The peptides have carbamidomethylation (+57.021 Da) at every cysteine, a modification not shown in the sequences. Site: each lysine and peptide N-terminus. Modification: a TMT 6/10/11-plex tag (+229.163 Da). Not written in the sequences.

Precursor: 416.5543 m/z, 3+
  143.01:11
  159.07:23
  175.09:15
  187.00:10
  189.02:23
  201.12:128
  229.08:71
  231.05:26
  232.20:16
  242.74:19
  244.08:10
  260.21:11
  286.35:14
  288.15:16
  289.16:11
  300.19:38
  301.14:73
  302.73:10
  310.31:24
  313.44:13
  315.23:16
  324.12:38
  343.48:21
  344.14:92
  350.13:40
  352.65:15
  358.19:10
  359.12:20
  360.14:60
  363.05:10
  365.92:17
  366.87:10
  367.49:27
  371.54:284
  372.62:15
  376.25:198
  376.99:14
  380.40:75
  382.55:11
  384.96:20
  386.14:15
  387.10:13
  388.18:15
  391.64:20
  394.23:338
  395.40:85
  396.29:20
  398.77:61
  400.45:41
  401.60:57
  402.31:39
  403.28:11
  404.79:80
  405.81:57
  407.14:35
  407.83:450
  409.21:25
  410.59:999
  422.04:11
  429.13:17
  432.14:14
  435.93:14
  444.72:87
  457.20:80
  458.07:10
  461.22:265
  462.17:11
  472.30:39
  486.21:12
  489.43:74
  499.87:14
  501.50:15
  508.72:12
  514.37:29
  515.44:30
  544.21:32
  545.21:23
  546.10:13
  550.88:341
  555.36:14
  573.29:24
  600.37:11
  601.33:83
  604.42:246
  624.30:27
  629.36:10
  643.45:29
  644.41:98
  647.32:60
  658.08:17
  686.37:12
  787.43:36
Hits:
#1 QWGWTQGR | 0.99
PTMs: only the fixed ones; Molecular formula: C54[13C]4H83N16[15N]O14; Calculated mass: 1246.6410 Da; Precursor mass error: +0.1 ppm; Taxon: Homo sapiens; Residues whose order the peaks leave open: Q1-W2, Q6-R8
Peaks accounted for: 410.59 [parent-H2O+++]; 394.23 [b4++]; 461.22 [y4]; 344.14 [y6-NH3++ or y6-H2O++]; 444.72 [b5++]; 601.33 [b3]; 360.14 [y3]; 647.32 [y5]; 324.12 [y5++]; 787.43 [b4]; 544.21 [b2]; 573.29 [a3]; 159.07 [imm(W)]; 462.17 [y4 iso1]

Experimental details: The analysed material came from Homo sapiens. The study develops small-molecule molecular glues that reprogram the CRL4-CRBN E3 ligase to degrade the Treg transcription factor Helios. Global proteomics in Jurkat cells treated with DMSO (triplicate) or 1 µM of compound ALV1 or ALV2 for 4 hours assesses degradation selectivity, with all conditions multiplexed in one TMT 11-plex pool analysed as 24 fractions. The proteins underwent trypsin digestion. MS instrument: Orbitrap Fusion Lumos | fragmentation: CID. Fragment tolerance: 0.5 m/z.